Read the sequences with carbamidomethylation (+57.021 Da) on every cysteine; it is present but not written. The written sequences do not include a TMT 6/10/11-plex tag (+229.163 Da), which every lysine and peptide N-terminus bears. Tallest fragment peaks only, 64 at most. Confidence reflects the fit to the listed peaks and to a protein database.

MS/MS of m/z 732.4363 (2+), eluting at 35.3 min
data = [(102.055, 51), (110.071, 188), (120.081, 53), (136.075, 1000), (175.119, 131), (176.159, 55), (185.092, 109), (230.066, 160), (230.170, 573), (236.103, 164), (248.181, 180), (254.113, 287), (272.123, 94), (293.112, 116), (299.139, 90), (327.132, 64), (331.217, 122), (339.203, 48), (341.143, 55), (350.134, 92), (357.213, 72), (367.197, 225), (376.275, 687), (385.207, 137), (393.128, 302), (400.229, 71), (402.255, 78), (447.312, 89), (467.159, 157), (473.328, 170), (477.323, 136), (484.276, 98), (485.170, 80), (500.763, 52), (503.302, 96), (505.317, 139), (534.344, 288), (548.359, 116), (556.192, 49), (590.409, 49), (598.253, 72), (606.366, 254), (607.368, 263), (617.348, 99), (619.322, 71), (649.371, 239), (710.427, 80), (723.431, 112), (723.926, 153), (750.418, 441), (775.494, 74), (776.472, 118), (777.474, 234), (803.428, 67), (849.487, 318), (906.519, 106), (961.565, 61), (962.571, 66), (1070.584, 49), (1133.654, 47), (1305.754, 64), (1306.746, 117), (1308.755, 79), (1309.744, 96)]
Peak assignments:
- y1 +K, 376.275
- y2 +A, 447.312
- y3 +T, 548.359
- y5 +NL, 775.494
- y6 +W, 961.565
- y8 +AT, 1133.654
- b1 +T, 331.217
- b2 +A, 402.255
- b3 +T, 503.302
- b5 +WN, 803.428
- b8-H2O, 1070.584
- precursor-H2O++, 723.431
- precursor-NH3++, 723.926
- whole tag, 230.170
- y6 isotope, 962.571
Best candidate: TATWNLTAK
Conf.: secure, 99%
Runners-up: none close
Modifications: only the fixed ones | Molecular formula: C61[13C]8H112N14[15N]2O18 | Theoretical neutral mass: 1462.8550 Da | Share of listed intensity explained: 24% | Bond coverage: 8 of 8 | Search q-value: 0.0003 | Neutral mass: 1462.858 Da | Cleavage: one end was not made by the enzyme

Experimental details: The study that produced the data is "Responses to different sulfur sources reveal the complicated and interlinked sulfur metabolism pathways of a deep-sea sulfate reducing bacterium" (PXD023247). This one is from Oceanidesulfovibrio marinus. Conditions of this sample: run type: fraction series; strain: CS1; material: cells. Protease used: trypsin. Fragmentation was carried out by HCD, with Q Exactive Plus as the instrument.